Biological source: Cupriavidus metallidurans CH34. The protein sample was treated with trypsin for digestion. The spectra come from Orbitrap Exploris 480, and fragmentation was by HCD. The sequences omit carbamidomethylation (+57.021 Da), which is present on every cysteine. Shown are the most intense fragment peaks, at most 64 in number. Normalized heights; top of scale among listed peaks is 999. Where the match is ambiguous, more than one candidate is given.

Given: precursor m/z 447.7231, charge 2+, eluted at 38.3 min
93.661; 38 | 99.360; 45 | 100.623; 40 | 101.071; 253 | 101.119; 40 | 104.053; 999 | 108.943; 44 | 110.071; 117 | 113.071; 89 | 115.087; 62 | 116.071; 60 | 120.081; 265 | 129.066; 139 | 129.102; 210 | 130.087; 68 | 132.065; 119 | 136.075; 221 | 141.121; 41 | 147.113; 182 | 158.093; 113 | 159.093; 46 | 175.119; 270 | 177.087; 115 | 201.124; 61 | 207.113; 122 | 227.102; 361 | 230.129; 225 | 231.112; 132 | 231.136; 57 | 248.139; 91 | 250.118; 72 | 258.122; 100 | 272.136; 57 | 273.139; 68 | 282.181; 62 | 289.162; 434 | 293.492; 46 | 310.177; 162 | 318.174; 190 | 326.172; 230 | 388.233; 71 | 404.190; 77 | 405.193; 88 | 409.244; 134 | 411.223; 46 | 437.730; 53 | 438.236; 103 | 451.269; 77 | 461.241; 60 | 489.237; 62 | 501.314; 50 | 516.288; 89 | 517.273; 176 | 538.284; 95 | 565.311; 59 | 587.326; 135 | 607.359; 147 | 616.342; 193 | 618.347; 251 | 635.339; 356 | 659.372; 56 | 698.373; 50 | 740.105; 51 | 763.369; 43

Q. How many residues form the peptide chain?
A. Peptide length = 8 residues.

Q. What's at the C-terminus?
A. K (lysine).

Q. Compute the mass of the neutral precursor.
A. By the relation M = (m/z − 1.00728) × 2, M is 893.432 Da.

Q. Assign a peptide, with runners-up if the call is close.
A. {"AGMPEVYK": "very strong, 99%"}

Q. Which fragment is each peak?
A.
| m/z | ion |
|---|---|
| 104.053 | M immonium |
| 635.339 | y5 |
| 101.071 | a2 |
| 326.172 | internal-PEV |
| 136.075 | Y immonium |
| 129.102 | y1-H2O |
| 318.174 | y5^2 |
| 147.113 | y1 |
| 310.177 | y2 |
| 129.066 | b2 |
| 409.244 | y3 |
| 538.284 | y4 |
| 130.087 | y1-NH3 |
| 489.237 | internal-PEVY |

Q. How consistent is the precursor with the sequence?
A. Taking 447.7231 as the calculated m/z, the error equals 0.0 ppm.

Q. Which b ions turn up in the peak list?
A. b2.